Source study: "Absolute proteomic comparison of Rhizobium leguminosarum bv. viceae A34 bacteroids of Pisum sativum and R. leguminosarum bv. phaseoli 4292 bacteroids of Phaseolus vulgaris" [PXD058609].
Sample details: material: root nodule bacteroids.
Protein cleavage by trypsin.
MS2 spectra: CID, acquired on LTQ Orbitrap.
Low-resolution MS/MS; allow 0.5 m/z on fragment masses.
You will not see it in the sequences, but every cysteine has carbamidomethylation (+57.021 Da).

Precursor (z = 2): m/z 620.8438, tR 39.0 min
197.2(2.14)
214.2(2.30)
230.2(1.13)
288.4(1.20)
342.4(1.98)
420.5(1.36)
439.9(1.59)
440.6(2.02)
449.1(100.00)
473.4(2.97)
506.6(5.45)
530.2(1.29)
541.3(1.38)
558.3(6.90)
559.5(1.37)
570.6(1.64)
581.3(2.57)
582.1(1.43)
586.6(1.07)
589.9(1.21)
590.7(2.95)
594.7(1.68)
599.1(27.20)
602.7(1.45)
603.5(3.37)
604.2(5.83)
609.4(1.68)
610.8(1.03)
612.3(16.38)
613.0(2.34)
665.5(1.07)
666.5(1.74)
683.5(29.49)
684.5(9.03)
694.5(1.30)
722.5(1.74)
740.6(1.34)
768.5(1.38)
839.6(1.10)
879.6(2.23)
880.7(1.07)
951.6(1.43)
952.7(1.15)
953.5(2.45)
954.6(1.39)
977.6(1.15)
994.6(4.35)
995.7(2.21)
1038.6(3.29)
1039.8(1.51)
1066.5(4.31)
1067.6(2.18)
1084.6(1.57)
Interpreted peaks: 473.4 is y4 | 683.5 is y6 | 449.1 is y8++ | 506.6 is y9++ | 558.3 is b5 | 953.5 is b9 | 1066.5 is b10 | 879.6 is y8-NH3 | 994.6 is y9-NH3 | 1038.6 is a10 | 559.5 is b5 13C | 684.5 is y6 13C | 880.7 is y8-NH3 13C | 954.6 is b9 13C | 995.7 is y9-NH3 13C | 1067.6 is b10 13C
Peptide matches:
- TQDGRPIANLR | fair, 70%
- TQDGRPIANIR | speculative, 30%
These differ only by I and L, which have the same mass.
Observed mass: 1239.673 Da